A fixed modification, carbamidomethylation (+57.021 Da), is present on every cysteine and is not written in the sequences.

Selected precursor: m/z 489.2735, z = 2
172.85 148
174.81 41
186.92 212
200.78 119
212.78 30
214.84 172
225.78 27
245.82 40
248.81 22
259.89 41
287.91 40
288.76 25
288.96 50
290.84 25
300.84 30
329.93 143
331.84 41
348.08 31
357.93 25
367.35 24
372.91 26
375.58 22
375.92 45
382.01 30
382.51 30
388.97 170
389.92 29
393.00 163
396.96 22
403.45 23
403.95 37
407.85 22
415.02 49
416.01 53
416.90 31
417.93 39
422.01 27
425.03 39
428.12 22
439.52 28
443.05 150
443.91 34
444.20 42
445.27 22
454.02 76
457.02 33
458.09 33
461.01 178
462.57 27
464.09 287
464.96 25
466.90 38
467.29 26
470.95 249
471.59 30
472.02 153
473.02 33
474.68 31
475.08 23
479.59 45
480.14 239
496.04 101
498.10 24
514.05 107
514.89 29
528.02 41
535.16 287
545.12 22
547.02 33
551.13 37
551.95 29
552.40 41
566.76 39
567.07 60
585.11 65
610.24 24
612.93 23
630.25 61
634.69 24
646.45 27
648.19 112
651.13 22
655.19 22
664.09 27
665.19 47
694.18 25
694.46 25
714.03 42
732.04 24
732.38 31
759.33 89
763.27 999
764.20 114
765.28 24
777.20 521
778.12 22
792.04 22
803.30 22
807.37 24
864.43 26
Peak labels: y7 763.27, y4 464.09, y5 535.16, precursor-H2O(2+) 480.14, a2 186.92, b2 214.84, y3 393.00, b4 443.05, b3 329.93, y7 iso1 764.20, y6 648.19, b5 514.05, b5-H2O 496.04, b6 585.11, b4-H2O 425.03, b4 iso1 443.91, b5 iso1 514.89, y4 iso1 464.96, b8 803.30
Hits:
- TLDLAAFAR: 99%
Mods: none
Monoisotopic mass: 976.5342 Da
Error: -1.8 ppm
Explained intensity: 45%
Bonds covered: 6 of 8
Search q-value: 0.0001
Residues the ladder does not order: T1-L2, F7-A8

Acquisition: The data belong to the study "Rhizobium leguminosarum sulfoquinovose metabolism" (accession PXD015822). Sample origin: Rhizobium cf. leguminosarum. Sample details: material: whole cell lysate; treatment: sulfoquinovose. The digest was prepared with trypsin. Note that the data were acquired on LTQ Orbitrap Elite with CID fragmentation. Fragment masses are of low resolution, good to about 0.5 m/z.